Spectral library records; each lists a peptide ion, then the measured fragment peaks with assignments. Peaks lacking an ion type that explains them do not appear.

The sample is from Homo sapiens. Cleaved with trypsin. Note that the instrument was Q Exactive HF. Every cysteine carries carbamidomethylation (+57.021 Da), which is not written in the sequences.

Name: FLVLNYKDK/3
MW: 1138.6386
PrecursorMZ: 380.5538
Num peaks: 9
120.081 100 imm F
129.103 25 y1-H2O
130.087 3 y1-NH3
147.113 4 y1
233.165 17 a2
261.160 3 b2
553.298 4 y4
667.345 12 y5
780.428 10 y6
Certainty: almost certain

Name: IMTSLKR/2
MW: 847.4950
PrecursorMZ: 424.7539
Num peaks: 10
158.092 11 y1-NH3
175.119 78 y1
217.138 57 a2
245.131 10 b2
302.691 8 y5^2
368.210 9 y6^2
503.332 22 y4
604.378 100 y5
717.406 10 y6-H2O
735.423 43 y6
Certainty: highly likely

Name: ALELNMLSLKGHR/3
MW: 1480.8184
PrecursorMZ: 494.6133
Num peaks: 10
110.072 52 imm H
157.133 70 a2
175.119 100 y1
185.128 33 b2
369.197 14 y3
528.294 12 y9^2
584.828 27 y10^2
697.411 43 y6
810.485 21 y7
941.532 11 y8
Certainty: almost certain

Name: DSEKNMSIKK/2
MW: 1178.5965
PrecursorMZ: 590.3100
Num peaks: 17
102.055 5 imm E
129.102 100 y1-H2O
130.086 16 y1-NH3
147.113 24 y1
175.070 5 a2
203.065 5 b2
275.207 15 y2
314.097 4 b3-H2O
388.293 4 y3
424.753 4 y7^2
532.791 10 y9^2
556.239 4 b5-H2O
581.297 5 parent-H2O^2
581.790 5 parent-NH3^2
606.373 3 y5
720.403 16 y6
848.502 5 y7
Certainty: highly likely

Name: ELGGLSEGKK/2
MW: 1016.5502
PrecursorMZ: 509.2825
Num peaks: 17
129.103 100 y1-H2O
130.086 38 y1-NH3
147.112 64 y1
186.124 60 int GK
215.139 97 a2
225.124 26 b2-H2O
243.135 10 b2
282.146 12 b3-H2O
332.230 13 y3
339.166 25 b4-H2O
388.219 13 y8^2
461.274 7 y4
500.270 27 parent-H2O^2
548.302 60 y5
661.385 12 y6
718.406 7 y7
775.430 87 y8
Certainty: almost certain

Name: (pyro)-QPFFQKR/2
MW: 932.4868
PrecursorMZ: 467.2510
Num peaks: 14
120.081 100 imm F
175.119 39 y1
181.097 28 a2
209.091 28 b2
257.160 5 int QK
289.674 6 y4^2
303.213 22 y2
328.168 7 a3
363.207 6 y5^2
414.246 5 y3-NH3
431.272 33 y3
561.311 6 y4-NH3
578.340 33 y4
725.413 33 y5
Certainty: almost certain